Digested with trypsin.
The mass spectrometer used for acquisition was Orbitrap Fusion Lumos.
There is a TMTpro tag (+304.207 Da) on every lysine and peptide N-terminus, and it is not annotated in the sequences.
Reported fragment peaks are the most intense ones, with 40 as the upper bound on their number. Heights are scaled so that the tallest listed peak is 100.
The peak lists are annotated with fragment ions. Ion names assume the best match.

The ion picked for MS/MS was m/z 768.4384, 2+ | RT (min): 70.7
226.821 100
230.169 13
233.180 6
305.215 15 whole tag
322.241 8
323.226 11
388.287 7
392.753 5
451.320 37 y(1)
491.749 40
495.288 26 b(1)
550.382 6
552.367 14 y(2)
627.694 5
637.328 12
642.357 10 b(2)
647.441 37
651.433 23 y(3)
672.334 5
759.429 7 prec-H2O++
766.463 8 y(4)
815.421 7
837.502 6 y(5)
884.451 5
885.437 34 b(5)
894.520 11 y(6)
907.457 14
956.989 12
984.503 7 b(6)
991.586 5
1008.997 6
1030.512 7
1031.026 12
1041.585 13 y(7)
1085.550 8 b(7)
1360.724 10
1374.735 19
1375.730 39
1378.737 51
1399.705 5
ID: W[Trp->Kynurenin]FGADVTK
Posterior probability: 90%
Molecular formula: C59[13C]14H112N12[15N]4O19 | Precursor error: -1.2 ppm | Intensity explained: 33% | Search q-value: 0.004 | Observed mass: 1534.862 Da